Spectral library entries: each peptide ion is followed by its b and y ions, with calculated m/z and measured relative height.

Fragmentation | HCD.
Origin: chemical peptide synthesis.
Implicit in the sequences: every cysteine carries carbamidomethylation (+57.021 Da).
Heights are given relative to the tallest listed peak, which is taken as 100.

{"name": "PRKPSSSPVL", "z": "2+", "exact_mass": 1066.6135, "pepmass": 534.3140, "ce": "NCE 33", "ions": [[419.233,100,"b8^2"],[468.767,79,"b9^2"],[740.405,38,"b7"],[328.223,27,"y3"],[370.706,20,"b7^2"],[254.161,10,"b2"],[936.526,9,"b9"],[653.373,6,"b6"],[132.102,6,"y1"],[382.256,5,"b3"],[231.170,4,"y2"],[415.255,4,"y4"],[566.341,3,"b5"],[686.372,2,"y7"],[814.467,2,"y8"],[479.309,2,"b4"],[327.190,1,"b6^2"],[837.458,1,"b8"],[283.674,1,"b5^2"]]}

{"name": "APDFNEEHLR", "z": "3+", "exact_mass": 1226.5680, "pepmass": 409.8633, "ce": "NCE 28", "ions": [[530.246,100,"y8^2"],[472.733,53,"y7^2"],[578.773,46,"y9^2"],[797.390,43,"y6"],[425.262,39,"y3"],[554.305,28,"y4"],[399.199,26,"y6^2"],[683.347,25,"y5"],[288.203,23,"y2"],[175.119,19,"y1"],[944.458,14,"y7"],[213.135,12,"y3^2"],[1059.485,12,"y8"],[169.097,10,"b2"],[277.656,8,"y4^2"],[284.124,3,"b3"],[342.177,1,"y5^2"]]}

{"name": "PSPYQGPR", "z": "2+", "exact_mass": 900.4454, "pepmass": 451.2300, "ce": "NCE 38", "ions": [[717.368,100,"y6"],[620.315,44,"y5"],[804.400,42,"y7"],[457.252,34,"y4"],[359.188,27,"y6^2"],[185.092,24,"b2"],[329.193,20,"y3"],[175.119,12,"y1"],[272.172,8,"y2"],[402.704,2,"y7^2"],[630.288,1,"b6"],[310.661,1,"y5^2"]]}

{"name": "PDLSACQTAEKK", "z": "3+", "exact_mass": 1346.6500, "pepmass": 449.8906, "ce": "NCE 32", "ions": [[576.335,100,"y5"],[213.087,78,"b2"],[475.287,66,"y4"],[625.806,58,"y11^2"],[511.750,57,"y9^2"],[275.208,57,"y2"],[484.240,50,"b5"],[568.292,42,"y10^2"],[704.394,33,"y6"],[326.171,33,"b3"],[147.113,32,"y1"],[413.203,31,"b4"],[432.716,25,"y7^2"],[1022.494,23,"y9"],[468.234,20,"y8^2"],[404.250,20,"y3"],[864.424,19,"y7"],[644.271,16,"b6"],[935.461,14,"y8"],[288.671,12,"y5^2"],[772.329,7,"b7"],[352.701,5,"y6^2"],[238.147,5,"y4^2"],[138.108,4,"y2^2"]]}